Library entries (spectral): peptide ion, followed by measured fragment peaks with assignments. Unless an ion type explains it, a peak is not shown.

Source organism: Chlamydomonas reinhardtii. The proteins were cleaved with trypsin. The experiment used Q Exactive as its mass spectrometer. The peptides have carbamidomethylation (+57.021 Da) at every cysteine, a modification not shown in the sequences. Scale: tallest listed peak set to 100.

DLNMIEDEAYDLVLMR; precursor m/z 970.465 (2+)
306.1610 20 y2
325.1520 27 b3-H2O
343.1640 77 b3
419.2460 60 y3
474.2020 95 b4
518.3110 88 y4
587.2880 48 b5
631.3990 60 y5
716.3340 23 b6
746.4170 10 y6
847.8940 16 y14-NH3 2+
856.4160 8 y14 2+
909.4950 33 y7
960.3950 7 b8
980.5190 36 y8
1014.4100 11 b9-NH3
1224.5950 39 y10
1353.6420 100 y11
1466.7300 27 y12
Posterior probability: 99%